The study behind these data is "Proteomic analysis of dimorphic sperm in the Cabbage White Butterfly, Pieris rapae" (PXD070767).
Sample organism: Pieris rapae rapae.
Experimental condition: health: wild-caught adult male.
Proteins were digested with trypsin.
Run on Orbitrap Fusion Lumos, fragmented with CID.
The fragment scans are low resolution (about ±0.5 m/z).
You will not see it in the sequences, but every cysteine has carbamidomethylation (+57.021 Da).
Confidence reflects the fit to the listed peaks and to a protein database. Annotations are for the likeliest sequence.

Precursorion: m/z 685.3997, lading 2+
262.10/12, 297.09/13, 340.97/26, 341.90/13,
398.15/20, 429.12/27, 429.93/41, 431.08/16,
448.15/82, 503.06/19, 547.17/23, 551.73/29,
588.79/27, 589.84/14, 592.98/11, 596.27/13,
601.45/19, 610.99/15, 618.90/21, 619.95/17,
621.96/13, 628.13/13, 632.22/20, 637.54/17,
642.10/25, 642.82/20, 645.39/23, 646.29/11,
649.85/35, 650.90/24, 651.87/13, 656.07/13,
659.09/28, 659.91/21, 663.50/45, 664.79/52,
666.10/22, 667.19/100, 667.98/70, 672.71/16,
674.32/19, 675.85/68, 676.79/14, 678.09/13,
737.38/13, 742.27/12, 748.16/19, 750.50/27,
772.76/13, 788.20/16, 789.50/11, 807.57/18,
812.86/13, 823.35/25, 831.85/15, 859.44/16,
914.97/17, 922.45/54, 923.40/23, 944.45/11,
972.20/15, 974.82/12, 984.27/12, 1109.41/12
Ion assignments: no ion series assigned
Proposed peptides: unidentified
Measured neutral mass: 1368.785 Da